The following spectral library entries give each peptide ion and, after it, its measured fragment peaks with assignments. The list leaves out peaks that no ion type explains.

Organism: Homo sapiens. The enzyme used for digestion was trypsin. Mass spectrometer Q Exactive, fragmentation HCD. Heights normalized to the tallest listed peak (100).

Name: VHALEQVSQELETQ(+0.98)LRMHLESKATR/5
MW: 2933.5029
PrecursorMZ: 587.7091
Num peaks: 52
175.119 15 y1
187.108 5 internal VS
189.086 7 internal ES-CO
198.088 7 internal SQ-H2O
199.072 9 internal ES-H2O
209.104 7 internal HA
209.140 6 a2
215.139 21 internal LE-CO
216.098 44 internal SQ
217.082 8 internal ES
230.114 6 internal EQ-CO
237.135 42 b2
240.098 9 internal EQ-H2O
243.134 15 internal LE
258.108 14 internal EQ
275.653 8 b5++
308.172 42 b3
339.682 23 b6++
345.141 15 internal SQE
347.202 8 y3
389.218 5 b7++
393.262 5 a4
421.256 27 b4
432.732 9 b8++
475.302 8 y4
524.618 16 y13+++
550.299 51 b5
561.285 6 b10++
562.334 21 y5
567.630 16 y14+++
605.326 28 y15+++
614.831 9 y10++
648.339 29 y16+++
650.363 9 a6
660.347 7 b6-H2O
671.375 26 y11++
678.357 100 b6
691.026 12 y17+++
691.370 30 y6
720.036 27 y18+++
735.895 19 y12++
760.399 6 b7-NH3
777.425 24 b7
786.421 67 y13++
804.458 12 y7
841.937 8 y14-H2O++
842.434 11 y14-NH3++
850.942 67 y14++
907.484 52 y15++
963.001 11 y16-H2O++
972.005 53 y16++
1027.521 6 y17-NH3++
Reliability: firm

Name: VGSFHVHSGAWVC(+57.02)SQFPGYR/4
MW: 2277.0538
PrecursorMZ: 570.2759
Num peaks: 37
129.066 6 internal GA
129.103 30 a2
133.043 20 Imm-C(cam)
136.076 48 Imm-Y
155.082 6 internal PG
157.097 4 b2
158.093 5 y1-NH3
159.092 66 Imm-W
175.119 36 y1
216.098 7 internal SQ
226.120 6 b3-H2O
246.632 23 y4++
274.119 7 internal GSF-H2O
292.130 5 internal GSF
338.184 4 y2
376.128 5 internal C(+57.02)SQ
389.190 5 b11+++
395.205 19 y3
475.232 16 y4-NH3
490.243 19 b10++
492.257 100 y4
528.260 4 b5
583.281 38 b11++
599.330 7 a6
627.326 7 b6
632.815 18 b12++
639.326 33 y5
712.833 6 b13++
750.365 5 y6-NH3
764.392 6 b7
767.383 7 y6
854.420 11 y7
951.485 4 a10
979.476 20 b10
1014.450 6 y8
1165.555 8 b11
1264.616 6 b12
Reliability: firm